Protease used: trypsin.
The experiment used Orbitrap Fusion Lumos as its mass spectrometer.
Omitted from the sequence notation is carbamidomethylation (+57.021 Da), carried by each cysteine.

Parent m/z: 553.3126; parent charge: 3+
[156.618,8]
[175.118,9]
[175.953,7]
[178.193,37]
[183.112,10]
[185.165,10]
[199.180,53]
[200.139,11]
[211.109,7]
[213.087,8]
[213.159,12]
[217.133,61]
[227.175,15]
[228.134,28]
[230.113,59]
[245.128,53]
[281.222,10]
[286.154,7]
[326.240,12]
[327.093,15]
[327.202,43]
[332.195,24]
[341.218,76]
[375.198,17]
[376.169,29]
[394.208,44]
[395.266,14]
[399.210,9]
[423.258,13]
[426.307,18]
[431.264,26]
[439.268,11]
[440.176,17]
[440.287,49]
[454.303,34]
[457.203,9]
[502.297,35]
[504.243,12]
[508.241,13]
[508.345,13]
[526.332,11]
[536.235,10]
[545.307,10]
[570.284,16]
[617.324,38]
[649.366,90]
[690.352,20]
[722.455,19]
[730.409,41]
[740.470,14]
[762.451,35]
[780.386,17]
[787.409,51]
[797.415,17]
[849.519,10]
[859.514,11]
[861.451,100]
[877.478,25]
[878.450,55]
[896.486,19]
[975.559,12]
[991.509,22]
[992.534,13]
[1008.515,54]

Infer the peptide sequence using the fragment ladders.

The precursor appears at m/z 553.3126 with charge 3+; its neutral mass is 1656.916 Da.

y series, C-terminal end first, starting from the mass of water plus a proton (19.018):
y ion 332.195: +313.177 = an open gap
y ion 431.264: +99.069 = V
y ion 502.297: +71.033 = A
y ion 649.366: +147.069 = F
y ion 762.451: +113.085 = L/I
y ion 975.559: +213.108 = maybe G + R, or N + V; order not shown
The whole peptide (MH+) lies 682.36 above the last y ion, matching an open gap

b series, N-terminal end first, starting from the mass of a proton (1.007):
b2 227.175: +226.168 = a gap consistent with L/I + L/I
b ion 570.284: +343.109 = an open gap
b ion 797.415: +227.131 = maybe A + R, or L/I + N, or Q + V; order not shown
b ion 896.486: +99.071 = V

The complement of y 975.559 lies 113.09 from b 570.284: L/I
The complement of y 975.559 lies 114.04 from b 797.415: N

What the steps support is {226.168}{343.109}LNVLFAV{313.177}; they leave the rest open. Read L as L or I.

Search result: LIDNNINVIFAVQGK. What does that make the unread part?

LI accounts for the 226.168 gap (calc. 226.168).
DNN accounts for the 343.109 gap (calc. 343.113).
QGK accounts for the 313.177 gap (calc. 313.175).
The whole peptide comes to 1656.920 Da, against 1656.916 measured.

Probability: 99%
Explained peaks: 649.37 -> y6, 199.18 -> a2, 440.29 -> internal INVI, 327.20 -> internal INV, 762.45 -> y7, 502.30 -> y5, 431.26 -> y4, 332.20 -> y3, 896.49 -> b8, 780.39 -> b7-NH3, 797.42 -> b7, 570.28 -> b5, 227.18 -> b2, 992.53 -> b9-NH3, 975.56 -> y9, 457.20 -> internal IDNN